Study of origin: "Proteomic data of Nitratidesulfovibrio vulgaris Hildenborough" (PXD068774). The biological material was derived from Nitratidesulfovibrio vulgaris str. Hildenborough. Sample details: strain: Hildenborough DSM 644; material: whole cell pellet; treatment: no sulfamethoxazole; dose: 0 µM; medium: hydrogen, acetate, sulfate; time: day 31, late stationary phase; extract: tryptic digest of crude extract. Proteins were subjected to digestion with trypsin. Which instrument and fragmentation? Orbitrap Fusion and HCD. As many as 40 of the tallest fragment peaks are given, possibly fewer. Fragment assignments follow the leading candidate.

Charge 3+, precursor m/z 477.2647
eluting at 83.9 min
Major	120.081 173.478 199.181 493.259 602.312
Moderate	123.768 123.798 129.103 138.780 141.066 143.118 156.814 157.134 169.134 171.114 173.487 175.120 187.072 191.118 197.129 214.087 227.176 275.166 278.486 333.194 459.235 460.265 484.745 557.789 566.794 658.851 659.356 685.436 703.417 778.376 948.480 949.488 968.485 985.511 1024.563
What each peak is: {"y1 +R": 175.120, "y3 +ER": 460.265, "y8": 985.511, "y8++": 493.259, "y9++ +F": 566.794, "y10++ +A": 602.312, "y11++ +L": 658.851, "b2 +LL": 227.176, "y8-NH3": 968.485, "y8-NH3++": 484.745, "y9-H2O++": 557.789, "a2": 199.181, "internal-PV-CO": 169.134, "internal-PV": 197.129, "immonium F": 120.081, "y11++ iso1": 659.356}
Leading candidate: LLAFPVVDDERR, confident, 99%
Modifications: none
Chemical formula: C64H104N18O19
Monoisotopic mass: 1428.7725 Da
Matched intensity: 56%
Cleavages seen: 6 of 11
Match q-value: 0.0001
Order not shown by the fragments: P5-D9, E10-R11